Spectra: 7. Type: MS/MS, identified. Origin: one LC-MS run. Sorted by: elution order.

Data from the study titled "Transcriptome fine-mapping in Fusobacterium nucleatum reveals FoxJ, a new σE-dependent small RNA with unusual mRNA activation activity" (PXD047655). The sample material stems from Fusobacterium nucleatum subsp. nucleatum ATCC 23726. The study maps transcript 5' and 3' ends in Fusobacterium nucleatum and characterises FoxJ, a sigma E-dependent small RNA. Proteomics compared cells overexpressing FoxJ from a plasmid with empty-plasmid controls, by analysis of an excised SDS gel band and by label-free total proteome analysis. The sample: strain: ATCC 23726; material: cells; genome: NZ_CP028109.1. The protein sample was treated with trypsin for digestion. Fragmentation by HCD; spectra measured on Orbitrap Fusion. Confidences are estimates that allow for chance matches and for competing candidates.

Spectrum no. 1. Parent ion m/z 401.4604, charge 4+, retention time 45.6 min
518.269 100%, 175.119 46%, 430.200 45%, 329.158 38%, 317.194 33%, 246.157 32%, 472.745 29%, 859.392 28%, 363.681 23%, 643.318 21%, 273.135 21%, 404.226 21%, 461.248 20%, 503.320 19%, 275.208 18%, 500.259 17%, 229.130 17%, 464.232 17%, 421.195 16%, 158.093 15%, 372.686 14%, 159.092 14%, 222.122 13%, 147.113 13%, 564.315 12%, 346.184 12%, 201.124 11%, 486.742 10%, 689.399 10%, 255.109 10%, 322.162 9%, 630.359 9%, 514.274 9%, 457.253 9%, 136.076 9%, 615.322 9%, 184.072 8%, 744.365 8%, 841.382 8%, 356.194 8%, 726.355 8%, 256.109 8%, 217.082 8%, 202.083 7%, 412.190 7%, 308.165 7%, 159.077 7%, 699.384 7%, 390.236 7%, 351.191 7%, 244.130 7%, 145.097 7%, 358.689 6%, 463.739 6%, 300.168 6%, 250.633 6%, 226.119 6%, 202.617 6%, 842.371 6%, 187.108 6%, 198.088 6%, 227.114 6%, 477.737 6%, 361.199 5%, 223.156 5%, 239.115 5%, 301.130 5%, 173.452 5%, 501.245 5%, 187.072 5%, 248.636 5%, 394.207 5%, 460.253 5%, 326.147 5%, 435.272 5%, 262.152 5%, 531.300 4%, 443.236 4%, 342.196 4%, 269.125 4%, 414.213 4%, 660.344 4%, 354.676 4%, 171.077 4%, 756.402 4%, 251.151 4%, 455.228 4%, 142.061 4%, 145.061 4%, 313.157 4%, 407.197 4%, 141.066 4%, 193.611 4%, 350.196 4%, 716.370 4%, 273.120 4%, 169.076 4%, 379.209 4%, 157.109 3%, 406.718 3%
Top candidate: RGDKGETDLLGGSAAR - very strong, 99%
Elemental formula: C64H111N23O25
Calculated monoisotopic mass: 1601.8121 Da
Precursor mass error: +0.2 ppm
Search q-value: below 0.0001
Organism: Fusobacterium nucleatum
Stretches of unproven order: R1-D3
What each peak is: 175.119 -> y1, 246.157 -> y2, 317.194 -> y3, 404.226 -> y4, 202.617 -> y4++, 461.248 -> y5, 518.269 -> y6, 329.158 -> b3, 457.253 -> b4, 229.130 -> b4++, 514.274 -> b5, 643.318 -> b6, 322.162 -> b6++, 744.365 -> b7, 372.686 -> b7++, 859.392 -> b8, 430.200 -> b8++, 486.742 -> b9++, 157.109 -> y1-H2O, 158.093 -> y1-NH3, 300.168 -> y3-NH3, 193.611 -> y4-H2O++, 443.236 -> y5-H2O, 222.122 -> y5-H2O++, 500.259 -> y6-H2O, 501.245 -> y6-NH3, 250.633 -> y6-H2O++, 248.636 -> b5-H2O++, 313.157 -> b6-H2O++, 726.355 -> b7-H2O, 363.681 -> b7-H2O++, 841.382 -> b8-H2O, 842.371 -> b8-NH3, 421.195 -> b8-H2O++, 477.737 -> b9-H2O++, 615.322 -> a6, 716.370 -> a7, 141.066 -> internal-SA-H2O, 145.061 -> internal-GS, 159.077 -> internal-SA, 184.072 -> internal-GGS-H2O, 187.072 -> internal-GE, 202.083 -> internal-GGS, 217.082 -> internal-TD, 244.130 -> internal-DK, 273.120 -> internal-GGSA

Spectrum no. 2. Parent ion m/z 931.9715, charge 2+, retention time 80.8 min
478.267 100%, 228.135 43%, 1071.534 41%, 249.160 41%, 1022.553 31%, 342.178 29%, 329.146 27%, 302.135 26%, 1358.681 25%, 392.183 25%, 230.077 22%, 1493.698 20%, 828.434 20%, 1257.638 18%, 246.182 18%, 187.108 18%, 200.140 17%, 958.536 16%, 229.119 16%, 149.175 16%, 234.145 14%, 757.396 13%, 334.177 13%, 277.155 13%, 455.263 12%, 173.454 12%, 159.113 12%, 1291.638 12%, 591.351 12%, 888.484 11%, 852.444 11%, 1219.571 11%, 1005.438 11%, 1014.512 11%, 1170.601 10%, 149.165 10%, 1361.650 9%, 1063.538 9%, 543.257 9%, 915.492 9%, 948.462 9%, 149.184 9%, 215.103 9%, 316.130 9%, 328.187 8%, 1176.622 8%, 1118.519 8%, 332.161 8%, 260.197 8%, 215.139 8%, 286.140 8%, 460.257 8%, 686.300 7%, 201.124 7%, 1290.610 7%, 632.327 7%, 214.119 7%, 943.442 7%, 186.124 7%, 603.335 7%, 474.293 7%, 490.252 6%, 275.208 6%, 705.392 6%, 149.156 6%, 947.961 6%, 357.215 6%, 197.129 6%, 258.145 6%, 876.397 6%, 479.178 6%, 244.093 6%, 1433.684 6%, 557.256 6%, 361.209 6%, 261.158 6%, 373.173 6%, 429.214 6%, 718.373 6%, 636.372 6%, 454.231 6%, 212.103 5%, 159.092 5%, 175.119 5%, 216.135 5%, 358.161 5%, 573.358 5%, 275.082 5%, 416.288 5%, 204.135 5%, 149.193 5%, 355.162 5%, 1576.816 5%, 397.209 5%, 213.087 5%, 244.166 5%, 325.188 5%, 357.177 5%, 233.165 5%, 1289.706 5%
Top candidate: IDYITSVGWAGGPGGREK - very strong, 99%
Elemental formula: C83H127N23O26
Calculated monoisotopic mass: 1861.9323 Da
Precursor mass error: -2.0 ppm
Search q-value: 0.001
Organism: Fusobacterium nucleatum
Stretches of unproven order: I1-D2, G11-K18
What each peak is: 757.396 -> y8, 828.434 -> y9, 1014.512 -> y10, 1071.534 -> y11, 1170.601 -> y12, 1257.638 -> y13, 1358.681 -> y14, 229.119 -> b2, 392.183 -> b3, 258.145 -> y2-H2O, 201.124 -> a2, 159.092 -> imm(W)

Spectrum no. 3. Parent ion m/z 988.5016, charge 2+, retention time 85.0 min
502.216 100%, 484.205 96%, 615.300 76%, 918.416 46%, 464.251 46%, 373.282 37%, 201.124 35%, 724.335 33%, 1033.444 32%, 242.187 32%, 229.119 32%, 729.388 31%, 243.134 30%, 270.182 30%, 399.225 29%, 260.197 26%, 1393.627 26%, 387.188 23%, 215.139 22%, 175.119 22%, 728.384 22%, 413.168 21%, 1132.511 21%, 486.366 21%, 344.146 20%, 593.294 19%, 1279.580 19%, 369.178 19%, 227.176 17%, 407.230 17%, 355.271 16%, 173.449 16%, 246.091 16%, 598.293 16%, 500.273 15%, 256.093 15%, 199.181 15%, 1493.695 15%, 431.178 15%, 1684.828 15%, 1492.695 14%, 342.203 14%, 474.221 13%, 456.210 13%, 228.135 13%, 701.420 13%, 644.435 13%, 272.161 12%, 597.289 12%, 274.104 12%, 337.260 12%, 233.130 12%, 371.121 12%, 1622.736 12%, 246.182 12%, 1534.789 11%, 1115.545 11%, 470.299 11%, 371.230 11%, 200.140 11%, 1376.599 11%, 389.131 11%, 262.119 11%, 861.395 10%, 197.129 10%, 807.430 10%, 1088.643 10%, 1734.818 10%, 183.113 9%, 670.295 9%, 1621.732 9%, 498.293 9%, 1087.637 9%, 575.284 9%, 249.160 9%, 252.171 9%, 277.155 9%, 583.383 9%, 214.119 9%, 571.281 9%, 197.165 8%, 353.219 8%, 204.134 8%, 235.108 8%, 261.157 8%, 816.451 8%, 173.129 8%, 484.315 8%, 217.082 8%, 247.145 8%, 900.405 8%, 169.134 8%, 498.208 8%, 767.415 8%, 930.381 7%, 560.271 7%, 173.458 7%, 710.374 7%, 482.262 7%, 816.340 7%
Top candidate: IKLEVNFVDGHMEGPYK - very strong, 99%
Elemental formula: C90H138N22O26S
Calculated monoisotopic mass: 1974.9873 Da
Precursor mass error: +0.7 ppm
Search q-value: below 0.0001
Organism: Fusobacterium nucleatum
Stretches of unproven order: I1-K2, P15-K17
What each peak is: 407.230 -> y3, 464.251 -> y4, 593.294 -> y5, 724.335 -> y6, 861.395 -> y7, 918.416 -> y8, 1033.444 -> y9, 1132.511 -> y10, 1279.580 -> y11, 1393.627 -> y12, 1492.695 -> y13, 1621.732 -> y14, 1734.818 -> y15, 242.187 -> b2, 355.271 -> b3, 484.315 -> b4, 583.383 -> b5, 575.284 -> y5-H2O, 900.405 -> y8-H2O, 1376.599 -> y12-NH3, 337.260 -> b3-H2O, 342.203 -> internal-LEV, 353.219 -> internal-KLE-H2O, 371.230 -> internal-KLE, 470.299 -> internal-KLEV, 1493.695 -> y13 iso1, 1622.736 -> y14 iso1

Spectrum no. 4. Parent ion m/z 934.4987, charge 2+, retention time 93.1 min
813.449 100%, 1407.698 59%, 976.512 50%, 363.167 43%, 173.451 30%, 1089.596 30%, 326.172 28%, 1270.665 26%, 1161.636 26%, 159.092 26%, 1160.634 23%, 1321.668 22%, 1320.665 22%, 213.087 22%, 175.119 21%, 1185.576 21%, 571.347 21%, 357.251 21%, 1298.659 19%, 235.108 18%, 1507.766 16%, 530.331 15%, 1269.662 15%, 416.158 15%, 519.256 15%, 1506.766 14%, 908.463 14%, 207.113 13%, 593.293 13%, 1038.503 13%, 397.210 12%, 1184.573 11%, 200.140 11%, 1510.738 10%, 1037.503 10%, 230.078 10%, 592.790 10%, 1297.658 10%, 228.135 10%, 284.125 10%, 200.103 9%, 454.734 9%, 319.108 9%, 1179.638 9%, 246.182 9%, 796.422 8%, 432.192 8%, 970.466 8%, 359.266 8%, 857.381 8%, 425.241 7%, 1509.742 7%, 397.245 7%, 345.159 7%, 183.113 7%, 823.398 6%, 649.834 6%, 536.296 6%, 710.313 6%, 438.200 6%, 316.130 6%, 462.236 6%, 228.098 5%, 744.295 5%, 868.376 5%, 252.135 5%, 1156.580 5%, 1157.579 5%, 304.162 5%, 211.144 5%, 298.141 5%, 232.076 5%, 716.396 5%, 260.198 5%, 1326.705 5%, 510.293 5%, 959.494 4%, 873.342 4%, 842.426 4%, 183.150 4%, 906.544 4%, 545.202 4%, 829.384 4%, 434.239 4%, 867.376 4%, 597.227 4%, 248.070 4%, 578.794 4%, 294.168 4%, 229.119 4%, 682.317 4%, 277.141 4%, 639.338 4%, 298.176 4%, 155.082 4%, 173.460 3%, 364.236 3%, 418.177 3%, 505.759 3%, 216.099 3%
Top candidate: HRIEGISDEFIPDLVK - strong, 90%
Elemental formula: C84H134N22O26
Calculated monoisotopic mass: 1866.9840 Da
Precursor mass error: -0.6 ppm
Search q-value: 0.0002
Organism: Fusobacterium nucleatum
Stretches of unproven order: H1-R2, I3-E4, G5-D8, P12-D13, V15-K16
What each peak is: 246.182 -> y2, 359.266 -> y3, 571.347 -> y5, 294.168 -> b2, 536.296 -> b4, 908.463 -> b8, 454.734 -> b8++, 1037.503 -> b9, 519.256 -> b9++, 1184.573 -> b10, 592.790 -> b10++, 1297.658 -> b11, 1509.742 -> b13, 277.141 -> b2-NH3, 1156.580 -> a10, 1269.662 -> a11, 593.293 -> b10++ iso1, 1038.503 -> b9 iso1, 1157.579 -> a10 iso1, 1510.738 -> b13 iso1

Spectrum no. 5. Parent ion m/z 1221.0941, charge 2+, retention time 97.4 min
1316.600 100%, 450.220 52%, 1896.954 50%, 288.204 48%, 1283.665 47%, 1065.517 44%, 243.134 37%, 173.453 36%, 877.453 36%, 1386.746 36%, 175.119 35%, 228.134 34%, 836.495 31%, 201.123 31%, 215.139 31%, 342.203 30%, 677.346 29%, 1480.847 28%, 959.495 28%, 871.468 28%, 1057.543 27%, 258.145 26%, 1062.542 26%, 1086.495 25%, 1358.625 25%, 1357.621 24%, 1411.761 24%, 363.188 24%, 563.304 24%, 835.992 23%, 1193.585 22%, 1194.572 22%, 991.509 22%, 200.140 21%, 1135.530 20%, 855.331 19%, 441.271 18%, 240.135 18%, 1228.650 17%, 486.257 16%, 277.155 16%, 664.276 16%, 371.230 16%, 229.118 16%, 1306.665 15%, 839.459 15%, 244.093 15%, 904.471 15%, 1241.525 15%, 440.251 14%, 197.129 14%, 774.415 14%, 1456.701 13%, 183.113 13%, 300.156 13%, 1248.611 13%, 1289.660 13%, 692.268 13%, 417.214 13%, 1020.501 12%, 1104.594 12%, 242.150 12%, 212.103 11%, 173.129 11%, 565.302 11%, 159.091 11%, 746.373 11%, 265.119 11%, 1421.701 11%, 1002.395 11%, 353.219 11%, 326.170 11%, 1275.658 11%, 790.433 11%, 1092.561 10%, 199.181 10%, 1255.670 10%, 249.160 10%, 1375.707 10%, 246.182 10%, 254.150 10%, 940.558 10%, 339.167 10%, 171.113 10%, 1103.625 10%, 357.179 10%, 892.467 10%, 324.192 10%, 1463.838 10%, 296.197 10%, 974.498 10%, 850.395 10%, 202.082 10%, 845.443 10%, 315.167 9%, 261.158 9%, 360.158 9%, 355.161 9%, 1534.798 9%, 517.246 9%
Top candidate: KIEDYSNGLDIMASNLNISSEK - very strong, 99%
Elemental formula: C103H169N27O39S
Calculated monoisotopic mass: 2440.1792 Da
Precursor mass error: -2.3 ppm
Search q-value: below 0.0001
Organism: Fusobacterium nucleatum
Stretches of unproven order: K1-E3, Y5-N7, G8-L9, S20-K22
What each peak is: 363.188 -> y3, 450.220 -> y4, 563.304 -> y5, 677.346 -> y6, 790.433 -> y7, 904.471 -> y8, 991.509 -> y9, 1062.542 -> y10, 1193.585 -> y11, 1306.665 -> y12, 1421.701 -> y13, 371.230 -> b3, 486.257 -> b4, 850.395 -> b7, 1020.501 -> b9, 1135.530 -> b10, 1248.611 -> b11, 258.145 -> y2-H2O, 353.219 -> b3-H2O, 315.167 -> internal-SNL, 342.203 -> internal-LDI, 360.158 -> internal-DIM

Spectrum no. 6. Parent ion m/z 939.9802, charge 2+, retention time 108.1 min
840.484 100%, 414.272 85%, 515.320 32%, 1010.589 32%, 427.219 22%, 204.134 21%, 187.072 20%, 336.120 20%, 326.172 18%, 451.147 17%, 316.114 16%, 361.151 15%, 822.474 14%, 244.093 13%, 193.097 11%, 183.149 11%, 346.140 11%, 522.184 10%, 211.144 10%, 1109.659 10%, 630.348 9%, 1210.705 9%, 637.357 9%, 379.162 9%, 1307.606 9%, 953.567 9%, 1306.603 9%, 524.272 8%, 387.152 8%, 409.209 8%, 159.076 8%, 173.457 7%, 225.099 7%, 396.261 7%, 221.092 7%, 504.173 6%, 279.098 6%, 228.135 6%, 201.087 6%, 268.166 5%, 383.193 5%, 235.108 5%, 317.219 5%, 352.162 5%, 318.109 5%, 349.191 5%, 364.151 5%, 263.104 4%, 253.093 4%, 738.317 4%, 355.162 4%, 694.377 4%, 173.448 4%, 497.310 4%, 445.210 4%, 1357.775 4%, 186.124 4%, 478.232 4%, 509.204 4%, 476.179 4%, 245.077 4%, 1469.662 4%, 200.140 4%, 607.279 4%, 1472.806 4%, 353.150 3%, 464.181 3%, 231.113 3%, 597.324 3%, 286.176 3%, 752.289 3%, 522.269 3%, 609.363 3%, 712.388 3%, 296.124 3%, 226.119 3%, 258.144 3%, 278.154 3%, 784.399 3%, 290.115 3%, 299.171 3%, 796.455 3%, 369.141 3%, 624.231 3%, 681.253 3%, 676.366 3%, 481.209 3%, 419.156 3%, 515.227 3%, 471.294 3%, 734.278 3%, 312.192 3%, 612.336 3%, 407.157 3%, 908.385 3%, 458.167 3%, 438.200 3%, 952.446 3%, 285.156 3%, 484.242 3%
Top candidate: ADGYDFTVGIPLDTPIGK - very strong, 99%
Elemental formula: C86H131N19O28
Calculated monoisotopic mass: 1877.9411 Da
Precursor mass error: +2.5 ppm
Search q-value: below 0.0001
Organism: Fusobacterium nucleatum
Stretches of unproven order: A1-D2, P11-L12, G17-K18
What each peak is: 204.134 -> y2, 317.219 -> y3, 414.272 -> y4, 515.320 -> y5, 630.348 -> y6, 840.484 -> y8, 953.567 -> y9, 1010.589 -> y10, 1109.659 -> y11, 1210.705 -> y12, 1357.775 -> y13, 1472.806 -> y14, 187.072 -> b2, 244.093 -> b3, 407.157 -> b4, 522.184 -> b5, 186.124 -> y2-H2O, 396.261 -> y4-H2O, 497.310 -> y5-H2O, 612.336 -> y6-H2O, 822.474 -> y8-H2O, 504.173 -> b5-H2O, 752.289 -> b7-H2O, 908.385 -> b9-H2O, 159.076 -> a2, 379.162 -> a4, 183.149 -> internal-IP-CO, 193.097 -> internal-GY-CO, 211.144 -> internal-IP, 221.092 -> internal-GY, 235.108 -> internal-DF-CO, 258.144 -> internal-TVG, 263.104 -> internal-DF, 268.166 -> internal-GIP, 279.098 -> internal-YD, 312.192 -> internal-TPI, 326.172 -> internal-PLD, 336.120 -> internal-DGY, 346.140 -> internal-DFT-H2O, 364.151 -> internal-DFT, 427.219 -> internal-PLDT, 451.147 -> internal-DGYD, 524.272 -> internal-PLDTP, 637.357 -> internal-PLDTPI
Probable second peptide in the scan: ADEALNIGLVNHVYPQETLMEEAMK, charge 3, m/z 939.13; its peaks: 278.154 -> y2, 316.114 -> b3, 349.191 -> y3, 387.152 -> b4, 478.232 -> y4, 607.279 -> y5, 738.317 -> y6, 952.446 -> y8, 1306.603 -> y11, 1469.662 -> y12

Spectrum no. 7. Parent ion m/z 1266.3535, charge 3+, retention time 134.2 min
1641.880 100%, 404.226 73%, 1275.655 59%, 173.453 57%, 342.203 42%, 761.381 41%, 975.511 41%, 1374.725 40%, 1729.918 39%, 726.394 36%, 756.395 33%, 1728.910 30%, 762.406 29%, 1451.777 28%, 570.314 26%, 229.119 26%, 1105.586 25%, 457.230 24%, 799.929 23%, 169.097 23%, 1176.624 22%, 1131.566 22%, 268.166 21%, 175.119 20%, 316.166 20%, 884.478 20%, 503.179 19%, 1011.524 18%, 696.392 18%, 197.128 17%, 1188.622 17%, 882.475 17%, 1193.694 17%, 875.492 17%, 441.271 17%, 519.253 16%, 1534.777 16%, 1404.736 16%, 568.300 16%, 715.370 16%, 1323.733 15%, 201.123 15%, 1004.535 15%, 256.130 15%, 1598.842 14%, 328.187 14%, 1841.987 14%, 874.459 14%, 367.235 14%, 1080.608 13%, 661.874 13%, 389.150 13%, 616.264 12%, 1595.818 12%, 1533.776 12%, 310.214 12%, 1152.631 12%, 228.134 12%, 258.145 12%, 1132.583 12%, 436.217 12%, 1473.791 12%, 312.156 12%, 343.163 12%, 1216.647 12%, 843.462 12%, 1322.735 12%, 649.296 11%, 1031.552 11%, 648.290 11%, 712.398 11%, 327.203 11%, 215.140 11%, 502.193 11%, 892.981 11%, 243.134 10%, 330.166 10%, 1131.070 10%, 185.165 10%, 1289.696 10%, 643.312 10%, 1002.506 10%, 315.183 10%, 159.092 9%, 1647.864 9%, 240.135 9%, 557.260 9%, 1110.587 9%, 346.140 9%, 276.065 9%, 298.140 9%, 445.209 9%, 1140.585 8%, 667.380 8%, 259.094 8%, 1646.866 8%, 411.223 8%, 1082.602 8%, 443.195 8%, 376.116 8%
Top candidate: IDIVEWKPVIEEFVSAVLSPAVVSNVTILEDGTAR at M+1 - strong, 90%
Elemental formula: C173H279N41O54
Calculated monoisotopic mass: 3795.0346 Da
Stretches of unproven order: I1-D2, K7-V9, V14-S15, A16-V17, P20-A21, N25-V26, G32-A34
What each peak is: 175.119 -> y1, 404.226 -> y4, 519.253 -> y5, 648.290 -> y6, 761.381 -> y7, 874.459 -> y8, 975.511 -> y9, 1188.622 -> y11, 1275.655 -> y12, 1374.725 -> y13, 1473.791 -> y14, 1641.880 -> y16, 1728.910 -> y17, 1841.987 -> y18, 229.119 -> b2, 342.203 -> b3, 441.271 -> b4, 570.314 -> b5, 756.395 -> b6, 1080.608 -> b9, 1193.694 -> b10, 1322.735 -> b11, 661.874 -> b11++, 1451.777 -> b12, 726.394 -> b12++, 1598.842 -> b13, 799.929 -> b13++, 892.981 -> b15++, 201.123 -> a2, 169.097 -> internal-PA, 197.128 -> internal-PV, 215.140 -> internal-TI, 240.135 -> internal-VSA-H2O, 243.134 -> internal-IE, 256.130 -> internal-SPA, 258.145 -> internal-VSA, 259.094 -> internal-EE, 268.166 -> internal-PAV, 310.214 -> internal-PVI, 315.183 -> internal-WK, 328.187 -> internal-DIV, 367.235 -> internal-PAVV, 457.230 -> internal-DIVE, 568.300 -> internal-PVIEE, 715.370 -> internal-PVIEEF, 159.092 -> imm(W), 649.296 -> y6 iso1, 1323.733 -> b11 iso1, 1729.918 -> y17 iso1